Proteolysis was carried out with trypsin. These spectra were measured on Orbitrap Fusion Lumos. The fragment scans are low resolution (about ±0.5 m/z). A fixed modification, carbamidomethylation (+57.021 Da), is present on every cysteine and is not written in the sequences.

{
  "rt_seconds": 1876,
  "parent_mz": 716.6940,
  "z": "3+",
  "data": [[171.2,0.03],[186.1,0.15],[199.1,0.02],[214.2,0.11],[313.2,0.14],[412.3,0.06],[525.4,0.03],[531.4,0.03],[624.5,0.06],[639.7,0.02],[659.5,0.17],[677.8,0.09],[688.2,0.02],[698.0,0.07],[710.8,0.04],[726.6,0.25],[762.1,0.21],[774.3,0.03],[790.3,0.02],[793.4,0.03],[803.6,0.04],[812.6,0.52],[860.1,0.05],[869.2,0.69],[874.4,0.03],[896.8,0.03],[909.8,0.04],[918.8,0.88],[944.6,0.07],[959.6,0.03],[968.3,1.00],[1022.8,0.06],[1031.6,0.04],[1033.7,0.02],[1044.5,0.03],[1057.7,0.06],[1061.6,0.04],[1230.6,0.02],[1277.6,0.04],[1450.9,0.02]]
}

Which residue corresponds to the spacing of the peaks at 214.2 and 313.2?
The residue mass of valine (V) is 99.1, which matches the gap of 99.0.

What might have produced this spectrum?
NVVVITAGFGETGEDGAARER (confidence 0.99)

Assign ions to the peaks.
a2 at 186.1, b2 at 214.2, b3 at 313.2, b4 at 412.3, b5 at 525.4, y12++ at 624.5, y6 at 659.5, y13++ at 698.0, parent-H2O+++ at 710.8, y14++ at 726.6, y15++ at 762.1, y16-H2O++ at 803.6, y16++ at 812.6, y17-H2O++ at 860.1, y17++ at 869.2, y18++ at 918.8, y19++ at 968.3, y10-NH3 at 1044.5, y10 at 1061.6, y12-NH3 at 1230.6

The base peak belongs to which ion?
The peak at m/z 968.3 is assigned to y19++, which represents the last 19 residues (VVITAGFGETGEDGAARER), charge 2+.

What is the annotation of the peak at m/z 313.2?
That's b3 at m/z 313.2, in other words the first 3 residues (NVV), charge 1+.

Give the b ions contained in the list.
b2, b3, b4 and b5.

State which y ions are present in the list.
y6, y10, y12, y13, y14, y15, y16, y17, y18 and y19.